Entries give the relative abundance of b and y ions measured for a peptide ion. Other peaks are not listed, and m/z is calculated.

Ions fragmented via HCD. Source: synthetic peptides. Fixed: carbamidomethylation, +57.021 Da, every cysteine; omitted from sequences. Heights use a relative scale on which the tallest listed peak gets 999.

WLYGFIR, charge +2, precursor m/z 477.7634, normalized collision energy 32
175.119 82 y1
288.203 20 y2
300.171 76 b2
435.271 30 y3
463.234 3 b3
492.293 273 y4
655.356 999 y5
768.440 375 y6

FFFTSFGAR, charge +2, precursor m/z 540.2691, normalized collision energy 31
175.119 32 y1
246.156 4 y2
295.144 235 b2
303.178 37 y3
393.201 4 y7++
442.213 17 b3
450.246 63 y4
537.278 215 y5
543.260 4 b4
638.326 434 y6
785.394 999 y7
932.462 127 y8

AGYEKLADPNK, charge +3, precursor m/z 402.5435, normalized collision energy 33
129.066 145 b2
147.113 113 y1
179.608 24 y3++
237.121 6 y4++
261.156 185 y2
292.129 30 b3
329.182 6 y6++
358.208 999 y3
393.229 36 y7++
421.172 25 b4
457.751 21 y8++
473.235 89 y4
473.237 89 b9++
539.282 80 y9++
544.273 171 y5
549.267 19 b5
567.793 52 y10++
657.357 247 y6
662.351 68 b6
785.452 109 y7
848.415 6 b8
914.494 59 y8

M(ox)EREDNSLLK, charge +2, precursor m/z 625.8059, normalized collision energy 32
147.113 893 y1
260.197 746 y2
277.085 14 b2
339.132 11 b5++
373.281 73 y3
396.153 129 b6++
433.186 22 b3
439.669 437 b7++
460.313 49 y4
487.767 80 y8++
496.211 44 b8++
552.288 30 y9++
562.229 19 b4
574.356 192 y5
677.256 258 b5
689.383 29 y6
791.299 127 b6
818.425 51 y7
878.331 809 b7
991.415 999 b8
1104.499 511 b9

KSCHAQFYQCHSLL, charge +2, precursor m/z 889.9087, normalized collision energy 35
216.134 360 b2
376.165 146 b3
469.277 625 y4
511.729 246 b8++
513.224 767 b4
575.759 337 b9++
584.261 663 b5
629.308 346 y5
655.774 262 b10++
702.330 201 y11++
712.320 650 b6
724.303 531 b11++
767.819 999 b12++
824.361 196 b13++
859.388 549 b7
920.429 178 y7
1022.451 697 b8
1067.498 203 y8
1150.510 687 b9
1195.556 155 y9
1310.541 391 b10

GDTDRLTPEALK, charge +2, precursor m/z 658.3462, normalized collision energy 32
147.113 611 y1
173.056 15 b2
260.197 359 y2
274.103 8 b3
331.234 229 y3
380.185 35 b7++
428.712 83 b8++
460.277 29 y4
464.285 193 y8++
493.233 160 b9++
528.751 217 b10++
545.231 97 b5
557.329 264 y5
572.322 616 y10++
585.293 15 b11++
629.836 10 y11++
759.363 447 b7
771.461 43 y7
985.458 717 b9
1056.496 999 b10
1169.580 522 b11